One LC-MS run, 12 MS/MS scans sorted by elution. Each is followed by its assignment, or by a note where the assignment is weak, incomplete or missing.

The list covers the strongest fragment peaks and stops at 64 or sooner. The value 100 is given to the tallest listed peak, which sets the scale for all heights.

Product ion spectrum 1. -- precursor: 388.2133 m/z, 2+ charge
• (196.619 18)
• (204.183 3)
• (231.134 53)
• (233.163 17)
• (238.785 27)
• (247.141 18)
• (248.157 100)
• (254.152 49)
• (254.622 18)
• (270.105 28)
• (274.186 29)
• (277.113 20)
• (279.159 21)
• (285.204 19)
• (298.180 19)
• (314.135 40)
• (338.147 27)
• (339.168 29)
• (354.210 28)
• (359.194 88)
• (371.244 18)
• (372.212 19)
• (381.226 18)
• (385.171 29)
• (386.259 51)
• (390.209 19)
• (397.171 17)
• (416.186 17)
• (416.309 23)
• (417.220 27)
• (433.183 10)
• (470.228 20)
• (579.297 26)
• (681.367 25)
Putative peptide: PVTTETK, high, 85%
Share of listed intensity explained: 29%
Bonds covered: 3 of 6
Stretches of unproven order: P1-V2, T4-E5, T6-K7
Identified fragments:
mz,ion
231.134,y2-NH3
248.157,y2
298.180,b3
359.194,y3-H2O
579.297,y5

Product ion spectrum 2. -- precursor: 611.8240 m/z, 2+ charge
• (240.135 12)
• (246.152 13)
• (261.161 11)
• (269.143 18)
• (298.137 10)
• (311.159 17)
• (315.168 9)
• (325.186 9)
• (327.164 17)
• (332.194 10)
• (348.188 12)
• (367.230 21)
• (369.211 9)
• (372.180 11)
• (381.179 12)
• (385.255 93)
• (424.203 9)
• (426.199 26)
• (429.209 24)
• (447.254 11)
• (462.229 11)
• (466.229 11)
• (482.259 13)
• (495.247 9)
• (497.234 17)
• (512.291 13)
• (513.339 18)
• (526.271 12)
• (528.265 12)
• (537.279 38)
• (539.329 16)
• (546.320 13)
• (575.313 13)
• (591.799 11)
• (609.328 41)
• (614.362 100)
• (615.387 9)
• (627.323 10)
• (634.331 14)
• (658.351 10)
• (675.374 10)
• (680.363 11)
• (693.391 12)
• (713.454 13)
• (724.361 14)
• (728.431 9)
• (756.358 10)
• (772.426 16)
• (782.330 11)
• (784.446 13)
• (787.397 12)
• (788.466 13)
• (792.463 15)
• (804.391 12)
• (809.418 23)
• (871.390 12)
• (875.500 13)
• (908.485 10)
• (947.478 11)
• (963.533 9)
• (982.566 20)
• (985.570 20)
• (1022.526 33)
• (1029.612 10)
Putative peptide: TVNVEQTIYR, moderate, 70%
Identified fragments:
mz,ion
298.137,b3-NH3
315.168,b3
680.363,y5
809.418,y6
908.485,y7
1022.526,y8

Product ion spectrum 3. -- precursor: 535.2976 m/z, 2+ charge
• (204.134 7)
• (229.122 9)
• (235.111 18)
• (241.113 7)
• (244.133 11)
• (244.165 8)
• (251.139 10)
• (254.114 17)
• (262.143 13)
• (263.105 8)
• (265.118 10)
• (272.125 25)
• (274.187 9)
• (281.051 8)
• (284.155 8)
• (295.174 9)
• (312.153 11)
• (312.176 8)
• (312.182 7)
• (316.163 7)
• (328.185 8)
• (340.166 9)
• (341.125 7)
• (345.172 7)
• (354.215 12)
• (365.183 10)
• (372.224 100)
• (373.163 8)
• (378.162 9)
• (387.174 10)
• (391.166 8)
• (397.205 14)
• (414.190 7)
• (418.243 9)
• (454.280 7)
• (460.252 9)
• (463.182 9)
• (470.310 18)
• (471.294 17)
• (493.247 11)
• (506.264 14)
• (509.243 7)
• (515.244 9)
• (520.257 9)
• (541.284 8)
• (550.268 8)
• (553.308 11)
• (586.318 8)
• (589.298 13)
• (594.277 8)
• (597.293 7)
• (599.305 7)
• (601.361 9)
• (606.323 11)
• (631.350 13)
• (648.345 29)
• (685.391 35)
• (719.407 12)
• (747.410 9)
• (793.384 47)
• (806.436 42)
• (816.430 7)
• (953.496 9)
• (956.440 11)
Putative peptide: (+26)-TGSIVDVPAGK, high, 85%
Share of listed intensity explained: 29%
Bonds covered: 6 of 10
Stretches of unproven order: T1-S3, P8-A9, G10-K11
Identified fragments:
mz,ion
204.134,y2
244.133,a3
254.114,b3-H2O
272.125,b3
328.185,int. IVD
354.215,y4-H2O
372.224,y4
471.294,y5
586.318,y6
599.305,b6
685.391,y7

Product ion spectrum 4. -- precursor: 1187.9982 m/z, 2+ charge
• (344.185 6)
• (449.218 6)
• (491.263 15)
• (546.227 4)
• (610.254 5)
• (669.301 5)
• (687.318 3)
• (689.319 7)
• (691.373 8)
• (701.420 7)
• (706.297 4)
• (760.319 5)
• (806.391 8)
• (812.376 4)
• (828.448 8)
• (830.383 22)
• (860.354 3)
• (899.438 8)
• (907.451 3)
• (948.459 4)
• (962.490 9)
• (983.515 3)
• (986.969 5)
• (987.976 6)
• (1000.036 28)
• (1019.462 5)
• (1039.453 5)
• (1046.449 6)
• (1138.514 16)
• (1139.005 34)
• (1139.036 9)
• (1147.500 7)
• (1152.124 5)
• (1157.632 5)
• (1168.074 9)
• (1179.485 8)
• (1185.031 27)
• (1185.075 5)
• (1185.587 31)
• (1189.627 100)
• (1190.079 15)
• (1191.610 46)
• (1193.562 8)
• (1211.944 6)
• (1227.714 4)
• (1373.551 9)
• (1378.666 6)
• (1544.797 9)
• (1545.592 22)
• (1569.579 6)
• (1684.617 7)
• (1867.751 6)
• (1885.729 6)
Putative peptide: ITESEQAAGDS(ph)DEGVDSITTGGR, high, 85%
Share of listed intensity explained: 26%
Bonds covered: 7 of 22
Stretches of unproven order: I1-E3, S4-A8, G9-D10, S11-E13, G14-V15, S17-I18, T19-R23
Identified fragments:
mz,ion
344.185,b3
491.263,y5
691.373,y7
806.391,y8
812.376,b8-H2O
830.383,b8
962.490,y10
1139.005,prec-H3PO4++
1179.485,prec-NH3++
1373.551,y13
1545.592,y15
1569.579,b15
1684.617,b16

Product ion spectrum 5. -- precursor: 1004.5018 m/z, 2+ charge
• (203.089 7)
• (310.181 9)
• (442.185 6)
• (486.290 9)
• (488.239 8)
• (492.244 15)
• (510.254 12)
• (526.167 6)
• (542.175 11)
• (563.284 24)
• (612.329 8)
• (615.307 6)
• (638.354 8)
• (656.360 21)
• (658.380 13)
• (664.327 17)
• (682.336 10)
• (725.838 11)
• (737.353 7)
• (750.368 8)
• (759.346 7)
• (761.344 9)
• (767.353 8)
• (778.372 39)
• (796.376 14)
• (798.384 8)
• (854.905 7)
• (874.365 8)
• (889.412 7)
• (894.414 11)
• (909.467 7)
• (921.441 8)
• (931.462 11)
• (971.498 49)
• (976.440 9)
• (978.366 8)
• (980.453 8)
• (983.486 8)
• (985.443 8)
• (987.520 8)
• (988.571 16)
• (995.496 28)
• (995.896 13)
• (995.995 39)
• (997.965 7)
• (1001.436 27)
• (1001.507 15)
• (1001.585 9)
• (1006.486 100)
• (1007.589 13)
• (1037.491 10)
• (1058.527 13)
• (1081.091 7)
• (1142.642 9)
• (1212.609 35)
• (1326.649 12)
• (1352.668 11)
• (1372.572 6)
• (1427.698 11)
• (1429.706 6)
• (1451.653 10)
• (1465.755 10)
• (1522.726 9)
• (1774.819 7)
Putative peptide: (+26)-LGDPTATNPGSPESPVEVSK, very low, 35%
Identified fragments:
mz,ion
492.244,b5-H2O
510.254,b5
563.284,b6-H2O
658.380,y6
664.327,b7-H2O
682.336,b7
778.372,b8-H2O
796.376,b8
971.498,y9
995.496,prec-H2O++
995.995,prec-NH3++
1037.491,b11
1058.527,y10
1212.609,y12
1326.649,y13
1427.698,y14
1774.819,b18

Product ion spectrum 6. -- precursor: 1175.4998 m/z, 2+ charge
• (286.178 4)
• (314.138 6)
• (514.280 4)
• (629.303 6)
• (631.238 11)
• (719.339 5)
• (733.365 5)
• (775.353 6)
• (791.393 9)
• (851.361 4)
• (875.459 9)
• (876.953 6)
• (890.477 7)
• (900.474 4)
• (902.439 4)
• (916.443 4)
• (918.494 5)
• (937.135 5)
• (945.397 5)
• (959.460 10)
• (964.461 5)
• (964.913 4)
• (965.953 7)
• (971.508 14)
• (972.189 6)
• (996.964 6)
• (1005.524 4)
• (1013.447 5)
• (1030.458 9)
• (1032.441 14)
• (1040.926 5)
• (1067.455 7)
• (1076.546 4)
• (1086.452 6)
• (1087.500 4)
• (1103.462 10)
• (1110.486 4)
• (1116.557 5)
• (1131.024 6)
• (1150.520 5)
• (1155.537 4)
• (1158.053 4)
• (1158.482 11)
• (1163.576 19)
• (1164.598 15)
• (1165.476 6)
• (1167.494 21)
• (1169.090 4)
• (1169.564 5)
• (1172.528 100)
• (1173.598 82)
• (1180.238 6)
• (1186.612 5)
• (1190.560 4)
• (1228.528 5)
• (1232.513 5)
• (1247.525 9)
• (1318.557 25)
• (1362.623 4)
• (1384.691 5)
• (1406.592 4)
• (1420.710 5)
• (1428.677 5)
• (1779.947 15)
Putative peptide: SVVDLDDDTASEASSNLSGM(ox)SAY, high, 90%
Share of listed intensity explained: 17%
Bonds covered: 8 of 22
Stretches of unproven order: S1-V3, D4-L5, D7-S11, S15-L17, S18-Y23
Identified fragments:
mz,ion
286.178,b3
514.280,b5
629.303,b6
631.238,y6
945.397,y9
1013.447,b10-H2O
1032.441,y10
1086.452,y11-NH3
1103.462,y11
1232.513,y12
1247.525,b12
1318.557,b13

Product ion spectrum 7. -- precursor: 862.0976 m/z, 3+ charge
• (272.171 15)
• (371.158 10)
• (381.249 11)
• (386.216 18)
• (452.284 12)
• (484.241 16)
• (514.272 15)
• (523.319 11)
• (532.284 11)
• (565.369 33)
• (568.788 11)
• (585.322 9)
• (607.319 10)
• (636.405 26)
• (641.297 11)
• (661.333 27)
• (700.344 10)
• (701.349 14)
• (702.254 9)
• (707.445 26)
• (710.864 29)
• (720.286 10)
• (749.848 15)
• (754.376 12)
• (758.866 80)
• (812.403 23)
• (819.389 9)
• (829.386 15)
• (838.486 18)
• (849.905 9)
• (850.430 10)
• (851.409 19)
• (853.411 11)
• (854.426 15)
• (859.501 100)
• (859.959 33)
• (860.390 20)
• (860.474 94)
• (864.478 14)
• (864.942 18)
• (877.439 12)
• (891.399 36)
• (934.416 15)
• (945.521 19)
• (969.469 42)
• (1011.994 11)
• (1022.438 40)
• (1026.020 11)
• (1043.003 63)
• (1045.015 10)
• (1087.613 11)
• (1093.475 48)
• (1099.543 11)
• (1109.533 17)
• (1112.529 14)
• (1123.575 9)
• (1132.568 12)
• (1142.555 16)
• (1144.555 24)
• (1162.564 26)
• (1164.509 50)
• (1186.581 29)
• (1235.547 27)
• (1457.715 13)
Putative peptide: FPISPDKDHVNAVSFVWYDAFK at M+2, low, 55%
Identified fragments:
mz,ion
568.788,b10++
661.333,b12++
710.864,b13++
754.376,b14++
812.403,y21+++
819.389,b15-NH3++
829.386,y6
877.439,b16++
1011.994,y17-H2O++
1043.003,b18-H2O++
1109.533,b19++
1144.555,y9-H2O
1162.564,y9

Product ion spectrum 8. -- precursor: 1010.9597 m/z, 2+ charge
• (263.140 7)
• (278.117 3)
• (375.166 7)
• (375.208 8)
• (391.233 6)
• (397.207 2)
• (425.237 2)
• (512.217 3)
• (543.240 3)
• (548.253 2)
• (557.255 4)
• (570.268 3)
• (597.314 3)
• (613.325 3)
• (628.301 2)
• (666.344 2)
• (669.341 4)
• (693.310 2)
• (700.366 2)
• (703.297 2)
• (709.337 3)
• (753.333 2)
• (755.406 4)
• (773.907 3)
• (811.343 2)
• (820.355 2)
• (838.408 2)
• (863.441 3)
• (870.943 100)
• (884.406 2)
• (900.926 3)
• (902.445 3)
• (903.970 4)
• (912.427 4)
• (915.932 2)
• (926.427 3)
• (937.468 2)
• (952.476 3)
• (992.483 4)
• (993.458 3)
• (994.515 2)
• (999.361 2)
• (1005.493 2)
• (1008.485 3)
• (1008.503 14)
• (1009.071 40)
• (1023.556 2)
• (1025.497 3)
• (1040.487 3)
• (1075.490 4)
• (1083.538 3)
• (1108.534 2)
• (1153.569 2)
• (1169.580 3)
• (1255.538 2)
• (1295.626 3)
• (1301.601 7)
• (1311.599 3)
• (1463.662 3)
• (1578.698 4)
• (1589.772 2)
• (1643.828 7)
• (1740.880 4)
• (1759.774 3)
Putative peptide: EELANYNFQNEFMKPF, high, 90%
Share of listed intensity explained: 11%
Bonds covered: 8 of 15
Stretches of unproven order: E1-A4, N7-F8, N10-E11, F12-M13, P15-F16
Identified fragments:
mz,ion
263.140,y2
391.233,y3
557.255,b5
669.341,y5
703.297,b6-NH3
912.427,y7
1040.487,y8
1301.601,y10
1578.698,y12

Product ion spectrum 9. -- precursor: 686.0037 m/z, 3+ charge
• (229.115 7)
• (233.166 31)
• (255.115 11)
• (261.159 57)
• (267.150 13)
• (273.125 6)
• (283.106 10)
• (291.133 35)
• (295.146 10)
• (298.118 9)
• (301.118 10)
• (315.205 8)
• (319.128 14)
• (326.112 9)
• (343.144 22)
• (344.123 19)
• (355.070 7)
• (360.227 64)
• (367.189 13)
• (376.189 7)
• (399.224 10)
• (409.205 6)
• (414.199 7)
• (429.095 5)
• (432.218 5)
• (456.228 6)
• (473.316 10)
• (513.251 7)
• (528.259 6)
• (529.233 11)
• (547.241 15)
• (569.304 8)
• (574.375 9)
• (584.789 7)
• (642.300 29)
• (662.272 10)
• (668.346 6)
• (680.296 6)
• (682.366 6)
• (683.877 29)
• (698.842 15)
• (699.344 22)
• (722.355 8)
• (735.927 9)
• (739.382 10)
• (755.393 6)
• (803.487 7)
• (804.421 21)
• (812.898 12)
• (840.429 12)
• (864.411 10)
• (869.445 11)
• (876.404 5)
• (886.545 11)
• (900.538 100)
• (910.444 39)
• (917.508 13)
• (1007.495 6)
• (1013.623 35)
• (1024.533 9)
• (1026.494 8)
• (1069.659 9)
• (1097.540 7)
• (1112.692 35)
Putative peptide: (ac)-EFLDLIDAADATGHADIAR, moderate, 75%
Identified fragments:
mz,ion
291.133,a2
301.118,b2-H2O
319.128,b2
376.189,int. FLD
414.199,b3-H2O
432.218,b3
529.233,b4-H2O
547.241,b4
584.789,y12++
642.300,y13++
682.366,y6
698.842,y14++
699.344,y14++ isotope
722.355,y7-NH3
739.382,y7
755.393,y15++
812.898,y16++
840.429,y8
869.445,y17++
1026.494,y10
1097.540,y11

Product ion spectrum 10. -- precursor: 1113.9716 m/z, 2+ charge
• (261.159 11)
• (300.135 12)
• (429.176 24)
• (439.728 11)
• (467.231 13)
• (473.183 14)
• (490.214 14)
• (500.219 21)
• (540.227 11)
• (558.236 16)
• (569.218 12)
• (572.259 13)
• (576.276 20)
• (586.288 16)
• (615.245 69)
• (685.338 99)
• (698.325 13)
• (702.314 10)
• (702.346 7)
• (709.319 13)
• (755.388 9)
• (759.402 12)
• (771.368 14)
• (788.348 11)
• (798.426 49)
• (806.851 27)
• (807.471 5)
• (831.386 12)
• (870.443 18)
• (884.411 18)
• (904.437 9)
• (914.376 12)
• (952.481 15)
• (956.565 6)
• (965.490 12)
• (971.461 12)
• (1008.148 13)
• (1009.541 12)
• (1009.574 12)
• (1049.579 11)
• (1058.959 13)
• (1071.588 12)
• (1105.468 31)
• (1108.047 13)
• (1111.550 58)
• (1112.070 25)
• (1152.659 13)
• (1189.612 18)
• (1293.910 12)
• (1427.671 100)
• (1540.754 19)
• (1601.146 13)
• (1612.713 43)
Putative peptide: (ac)-AWEADPNSVDESWDNFFR, low, 40%
Identified fragments:
mz,ion
300.135,b2
429.176,b3
500.219,b4
615.245,b5
698.325,y5
806.851,y13++
884.411,y6
1105.468,prec-NH3++
1612.713,y13

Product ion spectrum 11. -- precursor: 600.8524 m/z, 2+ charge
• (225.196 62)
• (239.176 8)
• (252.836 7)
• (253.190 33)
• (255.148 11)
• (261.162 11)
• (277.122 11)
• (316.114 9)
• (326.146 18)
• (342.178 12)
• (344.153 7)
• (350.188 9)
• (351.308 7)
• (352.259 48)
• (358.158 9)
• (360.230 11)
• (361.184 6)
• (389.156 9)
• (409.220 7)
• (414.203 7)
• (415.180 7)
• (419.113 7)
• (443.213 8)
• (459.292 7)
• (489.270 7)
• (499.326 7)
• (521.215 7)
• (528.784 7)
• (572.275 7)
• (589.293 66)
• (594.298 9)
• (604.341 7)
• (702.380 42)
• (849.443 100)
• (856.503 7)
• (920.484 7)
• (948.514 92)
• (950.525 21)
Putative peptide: (+26)-ILVFIVEEGR, high, 85%
Share of listed intensity explained: 73%
Bonds covered: 5 of 9
Stretches of unproven order: I1-L2, V6-E7, E8-R10
Identified fragments:
mz,ion
225.196,a2
253.190,b2
261.162,int. FI
316.114,int. EEG
344.153,y3-NH3
352.259,b3
358.158,int. VEE
360.230,int. LVF
361.184,y3
415.180,int. VEEG
459.292,int. VFIV
489.270,int. FIVE
499.326,b4
589.293,y5
702.380,y6
849.443,y7
948.514,y8

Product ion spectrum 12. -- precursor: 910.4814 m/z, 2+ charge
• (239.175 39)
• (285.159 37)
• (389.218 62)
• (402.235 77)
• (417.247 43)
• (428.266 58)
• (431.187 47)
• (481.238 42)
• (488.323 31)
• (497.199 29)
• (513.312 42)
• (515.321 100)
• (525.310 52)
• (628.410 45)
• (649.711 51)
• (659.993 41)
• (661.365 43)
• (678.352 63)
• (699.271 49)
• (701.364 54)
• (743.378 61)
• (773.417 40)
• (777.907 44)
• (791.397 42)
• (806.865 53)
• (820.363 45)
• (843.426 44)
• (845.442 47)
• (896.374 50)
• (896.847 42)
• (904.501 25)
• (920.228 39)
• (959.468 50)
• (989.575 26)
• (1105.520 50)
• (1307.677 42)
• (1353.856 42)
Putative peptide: (+26)-VLYLLSFDTANEPVGR, low, 40%
Identified fragments:
mz,ion
239.175,b2
402.235,b3
428.266,y4
515.321,b4
628.410,b5
701.364,y13-NH3++
791.397,y14++
843.426,y8
1105.520,y10

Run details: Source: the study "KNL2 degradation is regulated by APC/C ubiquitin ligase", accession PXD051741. Organism of origin: Arabidopsis thaliana. GS-tagged KNL2 was affinity-purified on IgG magnetic beads from PSB-D cell extracts, separated by SDS-PAGE, and the gel lanes were sliced and digested in-gel with trypsin. Peptides were run on a C18 nanoLC coupled to a maXis plus UHR-QTOF with DDA and CID. Sample conditions: extract: IgG bead affinity purification, in-gel tryptic digest. Protease used: trypsin. Spectra from maXis.